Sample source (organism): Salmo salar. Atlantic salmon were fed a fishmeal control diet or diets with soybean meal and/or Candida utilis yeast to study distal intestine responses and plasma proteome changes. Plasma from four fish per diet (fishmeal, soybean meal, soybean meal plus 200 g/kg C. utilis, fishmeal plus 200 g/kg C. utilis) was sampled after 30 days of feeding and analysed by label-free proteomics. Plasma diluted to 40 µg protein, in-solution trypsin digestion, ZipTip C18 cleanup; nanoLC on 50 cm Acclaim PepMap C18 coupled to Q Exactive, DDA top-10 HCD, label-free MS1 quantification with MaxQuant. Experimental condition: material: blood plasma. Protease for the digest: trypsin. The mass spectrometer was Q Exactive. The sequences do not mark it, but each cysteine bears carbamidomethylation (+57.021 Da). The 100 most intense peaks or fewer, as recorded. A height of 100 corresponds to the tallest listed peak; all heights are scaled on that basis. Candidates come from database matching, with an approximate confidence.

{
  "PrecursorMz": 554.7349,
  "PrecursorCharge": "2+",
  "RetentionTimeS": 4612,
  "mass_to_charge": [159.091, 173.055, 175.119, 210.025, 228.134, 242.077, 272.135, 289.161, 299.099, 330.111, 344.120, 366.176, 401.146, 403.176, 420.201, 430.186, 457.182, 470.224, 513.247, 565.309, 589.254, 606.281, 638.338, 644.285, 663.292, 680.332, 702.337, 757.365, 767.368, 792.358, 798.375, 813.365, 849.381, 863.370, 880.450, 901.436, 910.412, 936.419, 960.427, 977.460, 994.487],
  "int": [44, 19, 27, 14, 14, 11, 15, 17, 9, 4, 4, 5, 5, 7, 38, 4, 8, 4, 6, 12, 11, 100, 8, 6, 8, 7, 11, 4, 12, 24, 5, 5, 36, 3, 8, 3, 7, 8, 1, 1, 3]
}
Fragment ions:
175.12  y1
289.16  y2
420.20  y3
606.28  y4
792.36  y5
849.38  y6
936.42  y7
173.06  b2
272.14  y2-NH3
403.18  y3-NH3
589.25  y4-NH3
242.08  b3-H2O
299.10  b4-H2O
430.19  internal GWW
159.09  imm(W)
Candidates:
- DGSGWWMNR (0.99)
PTMs: none | Chemical formula: C48H65N15O14S | Theoretical neutral mass: 1107.4556 Da | Share of listed intensity explained: 69% | Backbone bonds with an ion: 7 of 8 | Precursor neutral mass: 1107.455 Da | Stretches of unproven order: D1-G2